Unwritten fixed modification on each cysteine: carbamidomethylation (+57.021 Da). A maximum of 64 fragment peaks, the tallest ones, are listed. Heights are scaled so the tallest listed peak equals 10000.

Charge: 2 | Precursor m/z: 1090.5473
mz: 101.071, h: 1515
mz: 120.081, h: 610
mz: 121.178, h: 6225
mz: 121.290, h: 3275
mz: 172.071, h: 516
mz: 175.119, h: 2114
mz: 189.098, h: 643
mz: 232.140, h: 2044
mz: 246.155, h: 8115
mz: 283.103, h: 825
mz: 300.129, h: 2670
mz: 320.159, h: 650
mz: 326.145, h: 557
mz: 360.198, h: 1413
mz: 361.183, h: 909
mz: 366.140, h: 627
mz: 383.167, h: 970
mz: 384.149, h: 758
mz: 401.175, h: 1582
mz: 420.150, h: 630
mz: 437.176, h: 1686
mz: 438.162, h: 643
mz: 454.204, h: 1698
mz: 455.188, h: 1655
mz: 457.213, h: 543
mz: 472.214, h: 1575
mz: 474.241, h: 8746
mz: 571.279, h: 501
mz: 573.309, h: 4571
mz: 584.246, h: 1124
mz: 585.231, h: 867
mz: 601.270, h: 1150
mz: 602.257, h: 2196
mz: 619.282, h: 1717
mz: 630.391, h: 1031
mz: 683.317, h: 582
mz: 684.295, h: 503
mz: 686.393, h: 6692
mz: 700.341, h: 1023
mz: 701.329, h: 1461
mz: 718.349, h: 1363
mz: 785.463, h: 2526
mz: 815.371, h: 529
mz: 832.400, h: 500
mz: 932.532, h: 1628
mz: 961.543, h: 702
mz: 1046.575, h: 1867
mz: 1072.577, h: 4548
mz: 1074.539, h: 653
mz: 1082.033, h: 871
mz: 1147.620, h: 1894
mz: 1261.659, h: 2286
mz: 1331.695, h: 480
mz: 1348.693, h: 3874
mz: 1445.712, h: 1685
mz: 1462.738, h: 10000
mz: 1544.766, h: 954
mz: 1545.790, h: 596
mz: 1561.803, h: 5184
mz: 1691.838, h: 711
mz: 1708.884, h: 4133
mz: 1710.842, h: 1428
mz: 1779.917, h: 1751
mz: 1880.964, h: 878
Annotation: y1 175.12, y2 232.14, y3 360.20, y4 474.24, y5 573.31, y6 686.39, y7 785.46, y8 932.53, y9 1046.58, y10 1147.62, y11 1261.66, y12 1348.69, y13 1462.74, y14 1561.80, y15 1708.88, y16 1779.92, y17 1880.96, b2 172.07, b3 300.13, b4 401.18, b5 472.21, b6 619.28, b7 718.35, b8 832.40, y4-NH3 457.21, y13-NH3 1445.71, y14-NH3 1544.77, y15-NH3 1691.84, b3-NH3 283.10, b4-H2O 383.17, b4-NH3 384.15, b5-H2O 454.20, b5-NH3 455.19, b6-H2O 601.27, b6-NH3 602.26, b7-H2O 700.34, b7-NH3 701.33, b8-NH3 815.37, p-NH3^2 1082.03, int TAF 320.16, int FVN 361.18, imm. Q 101.07, imm. F 120.08
Top hit: NGQTAFVNSNTNFVLVNQGR
ID confidence: 0.99
Could also be: none in contention
Mods: none
Chemical formula: C93H146N30O31
Explained intensity: 72%
Backbone bonds with an ion: 18 of 19
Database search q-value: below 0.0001
Observed mass: 2179.080 Da
Order not fixed by the main ion series: N1-G2

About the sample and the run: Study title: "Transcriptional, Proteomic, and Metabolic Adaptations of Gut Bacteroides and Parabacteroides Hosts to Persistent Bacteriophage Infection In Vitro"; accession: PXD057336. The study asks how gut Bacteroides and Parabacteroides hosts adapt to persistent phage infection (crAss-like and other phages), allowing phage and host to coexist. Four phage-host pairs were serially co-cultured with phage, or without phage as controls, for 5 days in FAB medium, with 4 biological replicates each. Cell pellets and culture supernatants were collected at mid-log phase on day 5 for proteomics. Digested with trypsin. Fragmentation by HCD; spectra measured on Orbitrap Exploris 480.